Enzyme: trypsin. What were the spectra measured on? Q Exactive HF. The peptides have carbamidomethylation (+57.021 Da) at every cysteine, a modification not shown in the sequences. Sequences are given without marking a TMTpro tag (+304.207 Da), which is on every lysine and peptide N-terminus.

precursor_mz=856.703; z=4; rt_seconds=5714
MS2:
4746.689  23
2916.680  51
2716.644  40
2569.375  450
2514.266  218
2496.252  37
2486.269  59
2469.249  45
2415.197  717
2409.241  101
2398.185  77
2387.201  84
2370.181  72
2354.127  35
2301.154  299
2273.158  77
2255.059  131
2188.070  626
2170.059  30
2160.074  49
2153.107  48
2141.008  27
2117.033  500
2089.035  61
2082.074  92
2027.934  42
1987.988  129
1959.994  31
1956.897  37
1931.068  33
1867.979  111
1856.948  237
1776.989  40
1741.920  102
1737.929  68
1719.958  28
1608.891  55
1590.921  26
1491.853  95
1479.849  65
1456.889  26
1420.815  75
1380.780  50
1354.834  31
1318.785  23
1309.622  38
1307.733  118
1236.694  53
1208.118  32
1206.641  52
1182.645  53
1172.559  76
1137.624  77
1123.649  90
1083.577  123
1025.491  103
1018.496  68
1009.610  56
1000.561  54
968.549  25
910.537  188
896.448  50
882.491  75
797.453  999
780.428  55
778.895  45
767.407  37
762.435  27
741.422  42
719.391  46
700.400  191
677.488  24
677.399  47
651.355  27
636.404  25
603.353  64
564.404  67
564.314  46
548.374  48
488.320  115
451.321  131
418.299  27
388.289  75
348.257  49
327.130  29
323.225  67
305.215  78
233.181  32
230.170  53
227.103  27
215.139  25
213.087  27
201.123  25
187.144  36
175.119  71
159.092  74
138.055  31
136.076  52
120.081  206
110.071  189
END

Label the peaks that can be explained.
  797.45 y7+
  2415.20 b14+
  2188.07 b12+
  2117.03 b11+
  2301.15 b13+
  1856.95 b9+
  2514.27 b15+
  120.08 imm. F
  700.40 y6+
  110.07 imm. H
  910.54 y8+
  1987.99 b10+
  488.32 y4+
  1025.49 b5+
  1741.92 b8+
  1123.65 y10+
  2387.20 a14+
  305.22 intact tag
  2273.16 a13+
  2398.19 b14-NH3+
  1172.56 b6+
  159.09 imm. W
  175.12 y1+
  603.35 y5+
  2089.04 a11+
  2486.27 a15+
  1009.61 y9+
  780.43 y7-NH3+
  896.45 b4+
  2160.07 a12+
  1309.62 b7+
  2496.25 b15-H2O+
  767.41 b3+
  187.14 internal-LT-CO
  1959.99 a10+
  2170.06 b12-H2O+
  213.09 internal-PD
  215.14 internal-LT

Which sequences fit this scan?
* FWEEEFHKDMEALNVLPPDVLTR (99%)

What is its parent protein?
Cysteine--tRNA ligase, cytoplasmic (Cars1, A6HYC6), residues 301 to 323 (not unique: other genes encoding it, 2).

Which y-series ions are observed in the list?
y1, y4, y5, y6, y7, y8, y9 and y10.